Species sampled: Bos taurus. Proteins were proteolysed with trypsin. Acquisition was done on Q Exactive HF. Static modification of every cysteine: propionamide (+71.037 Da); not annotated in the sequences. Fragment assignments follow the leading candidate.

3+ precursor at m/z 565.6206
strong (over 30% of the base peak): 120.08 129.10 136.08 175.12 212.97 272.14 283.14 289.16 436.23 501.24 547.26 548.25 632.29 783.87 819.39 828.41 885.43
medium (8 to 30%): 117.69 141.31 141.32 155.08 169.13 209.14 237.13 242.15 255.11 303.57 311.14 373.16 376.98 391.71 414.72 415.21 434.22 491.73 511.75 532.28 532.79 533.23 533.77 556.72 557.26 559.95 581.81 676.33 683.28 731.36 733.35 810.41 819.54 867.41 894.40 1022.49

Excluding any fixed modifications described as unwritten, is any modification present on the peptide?
Negative.

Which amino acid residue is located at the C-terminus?
Arginine, written R.

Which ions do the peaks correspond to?
y1+ 175.12; y2-NH3+ 272.14; y2+ 289.16; y7++ 414.72; b8++ 434.22; y9++ 511.75; b10++ 532.28; y4+ 533.23; precursor-NH3+++ 559.95; b11++ 581.81; y5+ 632.29; y12++ 676.33; y6+ 731.36; y13++ 733.35; y14++ 783.87; b7+ 810.41; y7+ 828.41; y8+ 885.43; y9+ 1022.49

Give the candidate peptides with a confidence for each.
KTNVETHGPVVEDNR, 0.99

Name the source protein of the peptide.
von Willebrand factor A domain-containing protein 5A (VWA5A, F1N0E6), residues 665 to 679.

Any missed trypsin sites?
The missed-cleavage count is 1, with no cut after K1.

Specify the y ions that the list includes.
y1, y2, y4, y5, y6, y7, y8, y9, y12, y13 and y14.